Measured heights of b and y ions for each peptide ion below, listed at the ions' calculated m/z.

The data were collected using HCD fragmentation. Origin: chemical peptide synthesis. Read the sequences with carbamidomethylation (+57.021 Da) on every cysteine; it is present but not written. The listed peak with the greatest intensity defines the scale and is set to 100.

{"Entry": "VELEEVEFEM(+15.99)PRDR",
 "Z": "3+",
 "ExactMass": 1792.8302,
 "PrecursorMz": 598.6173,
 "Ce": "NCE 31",
 "ions": [[175.12, 10, "y1"], [229.12, 59, "b2"], [290.15, 2, "y2"], [342.20, 7, "b3"], [345.67, 3, "y5 2+"], [410.19, 3, "y6 2+"], [471.24, 3, "b4"], [483.73, 10, "y7 2+"], [543.30, 2, "y4"], [548.25, 18, "y8 2+"], [597.78, 26, "y9 2+"], [600.29, 2, "b5"], [662.30, 47, "y10 2+"], [690.34, 1, "y5"], [726.82, 58, "y11 2+"], [783.37, 100, "y12 2+"], [847.89, 31, "y13 2+"]]}

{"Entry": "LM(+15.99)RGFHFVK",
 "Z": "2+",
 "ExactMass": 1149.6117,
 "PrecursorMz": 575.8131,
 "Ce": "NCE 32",
 "ions": [[147.11, 48, "y1"], [246.18, 43, "y2"], [261.13, 6, "b2"], [379.69, 89, "b6 2+"], [393.25, 22, "y3"], [417.23, 3, "b3"], [453.23, 100, "b7 2+"], [502.76, 29, "b8 2+"], [519.27, 5, "y8 2+"], [530.31, 12, "y4"], [621.32, 7, "b5"], [734.40, 3, "y6"], [758.38, 46, "b6"], [905.45, 19, "b7"], [1004.51, 8, "b8"]]}

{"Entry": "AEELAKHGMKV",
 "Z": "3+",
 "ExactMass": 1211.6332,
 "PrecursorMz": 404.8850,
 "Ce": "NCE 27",
 "ions": [[118.09, 14, "y1"], [201.09, 78, "b2"], [246.18, 21, "y2"], [286.15, 9, "y5 2+"], [330.13, 15, "b3"], [350.20, 8, "y6 2+"], [377.22, 6, "y3"], [385.72, 29, "y7 2+"], [434.24, 23, "y4"], [442.26, 48, "y8 2+"], [443.21, 5, "b4"], [506.78, 100, "y9 2+"], [548.28, 6, "b10 2+"], [571.30, 88, "y5"], [571.31, 88, "y10 2+"], [699.40, 21, "y6"], [770.43, 33, "y7"], [883.52, 13, "y8"]]}

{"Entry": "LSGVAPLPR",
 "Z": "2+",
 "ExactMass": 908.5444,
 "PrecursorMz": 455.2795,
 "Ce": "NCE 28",
 "ions": [[175.12, 10, "y1"], [201.12, 46, "b2"], [241.66, 6, "y4 2+"], [258.14, 14, "b3"], [272.17, 7, "y2"], [277.18, 6, "y5 2+"], [357.21, 10, "b4"], [428.25, 8, "b5"], [482.31, 100, "y4"], [553.35, 98, "y5"], [652.41, 10, "y6"], [709.44, 83, "y7"], [796.47, 51, "y8"]]}

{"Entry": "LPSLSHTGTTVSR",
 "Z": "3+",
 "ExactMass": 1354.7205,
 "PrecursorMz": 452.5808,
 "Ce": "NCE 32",
 "ions": [[175.12, 16, "y1"], [211.14, 11, "b2"], [231.64, 1, "y4 2+"], [262.15, 9, "y2"], [298.18, 7, "b3"], [318.18, 1, "b6 2+"], [361.22, 10, "y3"], [397.21, 5, "b8 2+"], [429.73, 25, "y8 2+"], [462.27, 19, "y4"], [473.24, 29, "y9 2+"], [529.78, 20, "y10 2+"], [563.31, 16, "y5"], [573.30, 100, "y11 2+"], [620.34, 64, "y6"], [621.83, 93, "y12 2+"], [635.35, 2, "b6"], [721.38, 59, "y7"], [793.42, 1, "b8"], [858.44, 19, "y8"], [945.47, 22, "y9"], [1058.56, 2, "y10"], [1145.59, 2, "y11"]]}

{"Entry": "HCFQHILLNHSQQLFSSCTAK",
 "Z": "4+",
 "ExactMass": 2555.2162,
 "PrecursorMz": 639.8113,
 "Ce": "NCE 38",
 "ions": [[147.11, 100, "y1"], [218.15, 29, "y2"], [298.10, 42, "b2"], [319.20, 18, "y3"], [355.65, 85, "b5 2+"], [412.19, 41, "b6 2+"], [445.17, 21, "b3"], [457.23, 25, "y8 2+"], [468.73, 17, "b7 2+"], [505.91, 11, "b12 3+"], [525.27, 21, "b8 2+"], [548.60, 16, "b13 3+"], [566.26, 35, "y5"], [573.22, 99, "b4"], [582.29, 31, "b9 2+"], [653.29, 57, "y6"], [694.34, 30, "b11 2+"], [710.28, 48, "b5"], [758.37, 16, "b12 2+"], [800.36, 66, "y7"], [822.40, 49, "b13 2+"], [913.44, 30, "y8"], [1256.59, 16, "y11"]]}

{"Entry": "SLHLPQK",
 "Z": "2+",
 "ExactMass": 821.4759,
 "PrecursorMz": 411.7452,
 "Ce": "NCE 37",
 "ions": [[147.11, 24, "y1"], [201.12, 6, "b2"], [275.17, 12, "y2"], [311.69, 17, "y5 2+"], [338.18, 100, "b3"], [368.23, 1, "y6 2+"], [372.22, 90, "y3"], [451.27, 22, "b4"], [485.31, 17, "y4"], [548.32, 1, "b5"], [622.37, 4, "y5"]]}

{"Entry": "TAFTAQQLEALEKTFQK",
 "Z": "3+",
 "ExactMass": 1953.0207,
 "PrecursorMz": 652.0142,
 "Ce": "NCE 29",
 "ions": [[147.11, 8, "y1"], [173.09, 66, "b2"], [275.17, 5, "y2"], [320.16, 14, "b3"], [421.21, 4, "b4"], [422.24, 5, "y3"], [447.26, 3, "y7 2+"], [482.78, 3, "y8 2+"], [492.25, 2, "b5"], [523.29, 9, "y4"], [547.30, 4, "y9 2+"], [603.84, 7, "y10 2+"], [651.38, 10, "y5"], [667.87, 15, "y11 2+"], [731.90, 24, "y12 2+"], [748.36, 2, "b7"], [767.42, 68, "y13 2+"], [780.43, 15, "y6"], [817.94, 83, "y14 2+"], [891.48, 100, "y15 2+"], [893.51, 9, "y7"], [926.99, 8, "y16 2+"], [964.55, 20, "y8"], [1093.59, 22, "y9"], [1206.67, 15, "y10"], [1334.73, 6, "y11"]]}